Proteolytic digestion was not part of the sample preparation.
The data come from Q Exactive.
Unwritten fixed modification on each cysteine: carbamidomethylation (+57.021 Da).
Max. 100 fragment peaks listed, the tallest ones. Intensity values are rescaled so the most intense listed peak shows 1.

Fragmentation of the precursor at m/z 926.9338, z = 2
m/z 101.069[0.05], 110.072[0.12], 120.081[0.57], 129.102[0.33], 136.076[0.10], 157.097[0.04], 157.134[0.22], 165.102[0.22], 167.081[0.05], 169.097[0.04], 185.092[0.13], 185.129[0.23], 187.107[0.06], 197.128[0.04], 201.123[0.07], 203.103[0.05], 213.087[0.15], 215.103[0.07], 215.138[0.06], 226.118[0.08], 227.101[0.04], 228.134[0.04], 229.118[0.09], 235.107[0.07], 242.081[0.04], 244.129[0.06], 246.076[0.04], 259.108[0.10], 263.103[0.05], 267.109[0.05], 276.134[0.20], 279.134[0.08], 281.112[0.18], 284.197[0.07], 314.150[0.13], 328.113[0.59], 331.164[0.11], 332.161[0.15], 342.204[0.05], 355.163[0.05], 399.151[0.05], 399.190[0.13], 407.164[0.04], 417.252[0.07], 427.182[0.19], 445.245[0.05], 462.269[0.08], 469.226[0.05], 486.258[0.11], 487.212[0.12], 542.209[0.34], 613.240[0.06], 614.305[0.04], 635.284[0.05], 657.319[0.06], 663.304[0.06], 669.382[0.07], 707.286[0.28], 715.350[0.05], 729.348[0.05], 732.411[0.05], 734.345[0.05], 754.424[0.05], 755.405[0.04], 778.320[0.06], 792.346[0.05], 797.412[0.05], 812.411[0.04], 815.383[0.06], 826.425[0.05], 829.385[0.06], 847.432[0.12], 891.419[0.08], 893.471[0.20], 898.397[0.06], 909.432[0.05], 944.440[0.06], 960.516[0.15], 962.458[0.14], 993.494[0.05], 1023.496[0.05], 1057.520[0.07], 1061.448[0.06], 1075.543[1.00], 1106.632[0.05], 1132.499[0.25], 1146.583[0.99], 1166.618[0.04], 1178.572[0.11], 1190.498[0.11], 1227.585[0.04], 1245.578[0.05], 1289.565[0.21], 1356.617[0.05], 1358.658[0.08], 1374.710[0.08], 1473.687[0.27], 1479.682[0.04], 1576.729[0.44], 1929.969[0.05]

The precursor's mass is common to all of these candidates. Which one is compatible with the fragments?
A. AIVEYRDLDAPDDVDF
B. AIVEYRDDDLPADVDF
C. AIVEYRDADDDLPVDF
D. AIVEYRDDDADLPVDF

It is A, AIVEYRDLDAPDDVDF.

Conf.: 0.99
Peak labels:
120.081 → imm. F
136.076 → imm. Y
157.134 → a_2
185.129 → b_2
263.103 → y_2-H2O
281.112 → y_2
284.197 → b_3
328.113 → PDD internal
342.204 → IVE internal
399.151 → DAPD internal
427.182 → PDDV internal
542.209 → PDDVD internal
707.286 → y_6
732.411 → b_6
778.320 → y_7
847.432 → b_7
891.419 → y_15++
960.516 → b_8
1075.543 → b_9
1146.583 → b_10
1358.658 → b_12
1473.687 → b_13